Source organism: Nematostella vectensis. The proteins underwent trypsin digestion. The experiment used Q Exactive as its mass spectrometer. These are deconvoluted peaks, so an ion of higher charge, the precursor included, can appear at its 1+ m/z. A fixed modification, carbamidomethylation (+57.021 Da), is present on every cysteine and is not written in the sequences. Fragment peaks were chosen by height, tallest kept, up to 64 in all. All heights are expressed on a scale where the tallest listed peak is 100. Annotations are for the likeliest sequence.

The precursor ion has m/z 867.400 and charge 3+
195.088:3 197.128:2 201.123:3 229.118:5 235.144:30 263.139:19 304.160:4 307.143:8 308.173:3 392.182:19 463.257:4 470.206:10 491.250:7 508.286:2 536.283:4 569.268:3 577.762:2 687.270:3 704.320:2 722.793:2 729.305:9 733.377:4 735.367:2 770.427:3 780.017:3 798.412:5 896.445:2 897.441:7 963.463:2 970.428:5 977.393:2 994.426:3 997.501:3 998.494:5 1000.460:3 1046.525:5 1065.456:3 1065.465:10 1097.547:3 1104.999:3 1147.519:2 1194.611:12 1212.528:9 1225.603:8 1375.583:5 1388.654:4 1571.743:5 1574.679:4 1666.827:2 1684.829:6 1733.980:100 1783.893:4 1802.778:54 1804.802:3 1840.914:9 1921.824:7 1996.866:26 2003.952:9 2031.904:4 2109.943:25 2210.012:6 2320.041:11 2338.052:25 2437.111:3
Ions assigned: 195.088 -> internal GH | 201.123 -> internal VE-CO | 229.118 -> internal VE | 235.144 -> a2 | 263.139 -> b2 | 307.143 -> y2 | 308.173 -> internal IGH | 392.182 -> b3 | 463.257 -> a4 | 470.206 -> y3 | 491.250 -> b4 | 569.268 -> y4 | 729.305 -> y5 | 780.017 -> y19^3+ | 798.412 -> b7 | 970.428 -> y15^2+ | 977.393 -> y7-NH3 | 994.426 -> y7 | 1065.465 -> y8 | 1097.547 -> b10 | 1104.999 -> y18^2+ | 1147.519 -> b19^2+ | 1212.528 -> y9 | 1225.603 -> b11 | 1375.583 -> y10 | 1388.654 -> b12 | 1574.679 -> y12 | 1802.778 -> y14 | 1996.866 -> y16 | 2031.904 -> b17 | 2109.943 -> y17 | 2320.041 -> y19-H2O | 2338.052 -> y19 | 2437.111 -> y20
Top hit: YVEVIGHPMAQYFAQHCVYCK
Estimated probability: 0.99
Mods: only the fixed ones; Molecular formula: C118H170N30O31S3; Monoisotopic mass: 2599.1810 Da; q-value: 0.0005; Organism: Nematostella vectensis; Precursor neutral mass: 2599.178 Da; Order not shown by the fragments: P8-M9, Q15-H16, C20-K21